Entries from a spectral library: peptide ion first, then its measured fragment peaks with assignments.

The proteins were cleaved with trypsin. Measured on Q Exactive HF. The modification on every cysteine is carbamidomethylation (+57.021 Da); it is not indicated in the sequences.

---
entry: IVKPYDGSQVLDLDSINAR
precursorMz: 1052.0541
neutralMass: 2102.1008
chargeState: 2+
mass_to_charge: [160.490, 175.119, 185.164, 213.159, 228.170, 233.128, 360.197, 376.149, 473.285, 504.243, 560.312, 648.261, 675.339, 716.399, 747.320, 788.420, 842.409, 881.929, 882.433, 903.443, 937.480, 945.967, 946.478, 1016.541, 1115.608, 1387.706, 1389.733, 1502.726, 1503.751, 1745.805, 1762.854]
y: [0.030, 0.068, 0.242, 0.065, 0.058, 0.081, 0.043, 0.149, 0.053, 0.081, 0.628, 0.048, 0.172, 0.055, 0.049, 0.402, 0.055, 0.193, 0.273, 0.149, 0.053, 0.234, 0.339, 0.265, 0.221, 0.437, 0.080, 0.175, 0.180, 0.062, 1.000]
ann: [null, "y1", "a2", "b2", "int(VK)", null, "y3", "int(PYD)", "y4", "int(KPYD)", "y5", "int(PYDGSQ)", "y6", "b6", null, "y7", null, "y16(2+)", "y16(2+) M+1", "y8", "y17-NH3(2+)", "y17(2+)", null, "y9", "y10", "y13", null, "y14", null, "y16-NH3", "y16"]
Confidence: 99%